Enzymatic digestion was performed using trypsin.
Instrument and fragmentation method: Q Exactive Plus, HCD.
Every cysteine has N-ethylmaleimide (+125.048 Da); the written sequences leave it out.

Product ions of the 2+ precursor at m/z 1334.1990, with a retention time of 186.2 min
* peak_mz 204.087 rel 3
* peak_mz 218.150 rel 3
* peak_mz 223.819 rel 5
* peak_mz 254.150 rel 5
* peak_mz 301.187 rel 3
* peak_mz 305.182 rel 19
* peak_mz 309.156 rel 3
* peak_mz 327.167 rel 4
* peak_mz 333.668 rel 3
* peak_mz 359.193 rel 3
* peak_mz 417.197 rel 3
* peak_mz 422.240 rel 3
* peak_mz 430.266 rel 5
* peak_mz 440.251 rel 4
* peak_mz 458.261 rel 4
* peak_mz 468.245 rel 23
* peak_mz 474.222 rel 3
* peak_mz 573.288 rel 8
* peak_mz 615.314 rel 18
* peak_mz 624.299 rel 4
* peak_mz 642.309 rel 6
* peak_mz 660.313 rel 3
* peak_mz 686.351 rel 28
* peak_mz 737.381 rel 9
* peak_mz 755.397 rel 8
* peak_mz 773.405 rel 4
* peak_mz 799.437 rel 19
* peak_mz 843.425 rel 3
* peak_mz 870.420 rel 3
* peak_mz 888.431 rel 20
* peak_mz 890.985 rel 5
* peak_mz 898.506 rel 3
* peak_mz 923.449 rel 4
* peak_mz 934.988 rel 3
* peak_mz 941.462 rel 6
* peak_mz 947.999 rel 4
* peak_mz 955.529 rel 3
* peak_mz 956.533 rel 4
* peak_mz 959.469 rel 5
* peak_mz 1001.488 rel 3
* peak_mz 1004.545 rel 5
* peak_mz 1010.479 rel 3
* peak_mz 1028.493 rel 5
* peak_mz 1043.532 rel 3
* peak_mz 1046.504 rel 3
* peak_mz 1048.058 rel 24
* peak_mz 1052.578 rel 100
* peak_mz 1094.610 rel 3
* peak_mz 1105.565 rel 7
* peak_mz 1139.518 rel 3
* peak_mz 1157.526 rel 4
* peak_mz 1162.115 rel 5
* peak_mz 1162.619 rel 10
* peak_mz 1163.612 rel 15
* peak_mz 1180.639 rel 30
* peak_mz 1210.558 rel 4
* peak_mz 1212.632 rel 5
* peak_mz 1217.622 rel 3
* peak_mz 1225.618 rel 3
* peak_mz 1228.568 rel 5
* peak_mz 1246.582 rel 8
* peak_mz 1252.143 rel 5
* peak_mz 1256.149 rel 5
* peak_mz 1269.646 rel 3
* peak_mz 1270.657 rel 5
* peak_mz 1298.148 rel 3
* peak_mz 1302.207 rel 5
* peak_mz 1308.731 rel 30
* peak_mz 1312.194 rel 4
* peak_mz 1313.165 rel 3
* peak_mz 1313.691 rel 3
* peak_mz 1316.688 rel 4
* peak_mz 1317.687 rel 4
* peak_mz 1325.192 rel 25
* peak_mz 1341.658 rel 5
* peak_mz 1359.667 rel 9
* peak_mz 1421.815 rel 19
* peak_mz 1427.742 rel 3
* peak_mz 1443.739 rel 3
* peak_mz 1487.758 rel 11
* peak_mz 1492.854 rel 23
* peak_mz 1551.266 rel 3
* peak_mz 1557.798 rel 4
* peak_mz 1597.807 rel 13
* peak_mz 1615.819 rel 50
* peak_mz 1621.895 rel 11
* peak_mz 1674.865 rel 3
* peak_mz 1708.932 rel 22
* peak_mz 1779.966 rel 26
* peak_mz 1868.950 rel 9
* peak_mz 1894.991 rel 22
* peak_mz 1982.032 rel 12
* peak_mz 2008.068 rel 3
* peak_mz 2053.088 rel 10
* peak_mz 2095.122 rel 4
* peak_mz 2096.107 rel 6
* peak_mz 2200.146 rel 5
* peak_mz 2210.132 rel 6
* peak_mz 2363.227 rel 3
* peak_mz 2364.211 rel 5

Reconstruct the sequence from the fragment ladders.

Precursor at m/z 1334.1990 and 2+, hence neutral mass 2666.383 Da.

The y series is read from the C-terminus and starts from water plus a proton (19.018):
y2 218.150: +199.132 = a gap consistent with A + K
y3 305.182: +87.032 = S
y4 468.245: +163.063 = Y
y5 615.314: +147.069 = F
y6 686.351: +71.037 = A
y7 799.437: +113.086 = L/I
y8 898.506: +99.069 = V
y9 955.529: +57.023 = G
y10 1052.578: +97.049 = P
y11 1180.639: +128.061 = Q
y12 1308.731: +128.092 = K
y13 1421.815: +113.084 = L/I
y14 1492.854: +71.039 = A
y15 1621.895: +129.041 = E
y16 1708.932: +87.037 = S
y17 1779.966: +71.034 = A
y18 1894.991: +115.025 = D
y19 2008.068: +113.077 = L/I
y21 2210.132: +202.064 = a gap consistent with A + M, or D + S
Remainder from the last y ion to MH+: 457.26 = residues not identified by this step

Start at 1.007 (a proton) and follow the b series from the N-terminus:
b 458.261: +457.254 = residues not identified by this step
b 573.288: +115.027 = D
b 773.405: +200.117 = a gap consistent with L/I + S, or T + V
b 888.431: +115.026 = D
b 959.469: +71.038 = A
b 1046.504: +87.035 = S
b 1246.582: +200.078 = a gap consistent with A + E
b 1359.667: +113.085 = L/I
b 1487.758: +128.091 = K
b 1615.819: +128.061 = Q
b 1868.950: +253.131 = residues not identified by this step
b 1982.032: +113.082 = L/I
b 2053.088: +71.056 = A
b 2200.146: +147.058 = F
b 2363.227: +163.081 = Y
Step from the last b ion to MH+ less water: 286.15 = residues not identified by this step

b 573.288 plus y 2008.068 differs from the neutral mass plus two protons by 87.04 = S

From these steps alone: {457.254}DSLDASEALKQPGVLAFYS{199.132}. I and L are not distinguished.

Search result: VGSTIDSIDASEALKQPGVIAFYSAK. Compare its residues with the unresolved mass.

Gap 457.254 -> VGSTI (457.254)
Gap 199.132 -> AK (199.132)
Total: 2666.380 Da calculated, 2666.383 Da from the precursor.

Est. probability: 0.98
Interpreted peaks:
1052.578 y10
1615.819 b16
1180.639 y11
1308.731 y12
686.351 y6
1779.966 y17
1325.192 precursor-18^2
1048.058 y20^2
468.245 y4
1492.854 y14
1894.991 y18
1708.932 y16
888.431 b9
1421.815 y13
799.437 y7
305.182 y3
615.314 y5
1163.612 y11-17
1597.807 b16-18
1982.032 b20
1487.758 b15
1621.895 y15
1162.619 y11-18
2053.088 b21
1868.950 b19
1359.667 b14
1246.582 b13
755.397 b8-18
573.288 b6
1105.565 y21^2
2210.132 y21
941.462 b10-18
642.309 b7-18
1256.149 y24^2
2364.211 b23+i
1341.658 b14-18
1228.568 b13-18
1004.545 y19^2
1212.632 y23^2
2200.146 b22
430.266 a5
1252.143 b25-18^2
1162.115 y22^2
254.150 PGV internal
1028.493 b11-18
959.469 b10
1157.526 b12-18
947.999 y18^2
773.405 b8
327.167 b4-18
440.251 b5-18
2095.122 y20
956.533 y9+i
458.261 b5
1225.618 b24^2
218.150 y2
955.529 y9
2008.068 y19
898.506 y8
417.197 STID internal
870.420 b9-18
2363.227 b23
934.988 b19^2
359.193 GSTI internal
1046.504 b11